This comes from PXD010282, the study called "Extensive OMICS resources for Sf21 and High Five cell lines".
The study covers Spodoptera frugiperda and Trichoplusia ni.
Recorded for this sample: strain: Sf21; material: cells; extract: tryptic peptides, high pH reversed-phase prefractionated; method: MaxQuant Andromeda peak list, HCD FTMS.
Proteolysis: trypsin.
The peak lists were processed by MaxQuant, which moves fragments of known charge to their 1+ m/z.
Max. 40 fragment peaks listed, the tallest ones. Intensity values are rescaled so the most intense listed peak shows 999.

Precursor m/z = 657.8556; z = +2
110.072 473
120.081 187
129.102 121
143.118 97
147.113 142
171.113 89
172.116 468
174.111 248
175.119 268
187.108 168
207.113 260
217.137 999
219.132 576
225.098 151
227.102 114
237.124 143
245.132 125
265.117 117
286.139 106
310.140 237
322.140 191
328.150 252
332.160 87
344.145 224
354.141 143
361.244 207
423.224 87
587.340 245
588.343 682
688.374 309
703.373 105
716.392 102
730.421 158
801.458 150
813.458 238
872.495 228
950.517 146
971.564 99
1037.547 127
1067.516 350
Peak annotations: 688.374 y6; 175.119 y1; 872.495 y8; 344.145 b3; 801.458 y7; 971.564 y9
Top hit: DDIVALGITNQR - fairly high
Modified residues: none; Formula: C55H95N17O20; Calculated monoisotopic mass: 1313.6939 Da; Mass error: +2.1 ppm; Bond coverage: 5 of 11; Residues whose order the peaks leave open: D1-I3, G7-Q11